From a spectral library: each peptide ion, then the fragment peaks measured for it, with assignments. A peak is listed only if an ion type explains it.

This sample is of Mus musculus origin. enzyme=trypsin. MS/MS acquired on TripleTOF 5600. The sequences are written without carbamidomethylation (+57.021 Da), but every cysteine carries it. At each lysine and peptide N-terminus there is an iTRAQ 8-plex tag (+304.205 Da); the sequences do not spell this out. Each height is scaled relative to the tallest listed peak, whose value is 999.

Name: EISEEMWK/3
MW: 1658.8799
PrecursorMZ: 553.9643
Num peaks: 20
102.054 159 E immonium
104.054 104 M immonium
159.090 750 W immonium
217.081 103 internal SE
305.213 82 cleaved tag
406.256 131 a1
434.254 999 b1
434.292 82 y1-NH3
451.317 978 y1
519.341 137 a2
547.334 424 b2
606.372 77 a3
616.356 194 b3-H2O
634.359 199 b3
637.386 299 y2
735.416 126 a4
745.417 96 b4-H2O
763.413 341 b4
892.469 334 b5
1023.481 96 b6
Probability correct: 0.99